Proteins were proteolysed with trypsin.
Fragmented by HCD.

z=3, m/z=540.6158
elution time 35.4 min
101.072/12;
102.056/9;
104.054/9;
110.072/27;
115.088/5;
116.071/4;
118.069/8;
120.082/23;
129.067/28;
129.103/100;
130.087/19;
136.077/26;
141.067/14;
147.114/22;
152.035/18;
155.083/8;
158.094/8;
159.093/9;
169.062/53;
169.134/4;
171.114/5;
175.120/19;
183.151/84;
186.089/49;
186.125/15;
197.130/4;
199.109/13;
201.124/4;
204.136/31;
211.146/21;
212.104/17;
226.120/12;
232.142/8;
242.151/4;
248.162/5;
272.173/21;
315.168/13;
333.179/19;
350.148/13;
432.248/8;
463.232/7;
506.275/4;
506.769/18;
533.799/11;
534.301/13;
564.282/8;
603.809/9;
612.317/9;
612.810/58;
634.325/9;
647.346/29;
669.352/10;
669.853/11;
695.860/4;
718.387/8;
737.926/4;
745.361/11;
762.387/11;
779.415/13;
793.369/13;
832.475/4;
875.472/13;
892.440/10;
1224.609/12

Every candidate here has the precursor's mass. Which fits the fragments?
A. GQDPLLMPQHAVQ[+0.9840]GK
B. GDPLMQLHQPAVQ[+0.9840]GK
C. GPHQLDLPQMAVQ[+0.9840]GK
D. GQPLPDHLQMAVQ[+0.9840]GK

Option D, GQPLPDHLQMAVQ[+0.9840]GK.

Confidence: 99%
Interpreted peaks:
y1: 147.114
y2: 204.136
y3: 333.179
y4: 432.248
y6: 634.325
y7: 762.387
y8: 875.472
y9++: 506.769
y10++: 564.282
y11: 1224.609
y11++: 612.810
y12++: 669.352
b2: 186.089
b7: 745.361
y1-H2O: 129.103
y1-NH3: 130.087
y2-H2O: 186.125
y3-H2O: 315.168
y11-H2O++: 603.809
b2-NH3: 169.062
a2: 158.094
internal PDH: 350.148
internal LPDH: 463.232
Imm-Q: 101.072
Imm-M: 104.054
Imm-H: 110.072
y12++ isotope: 669.853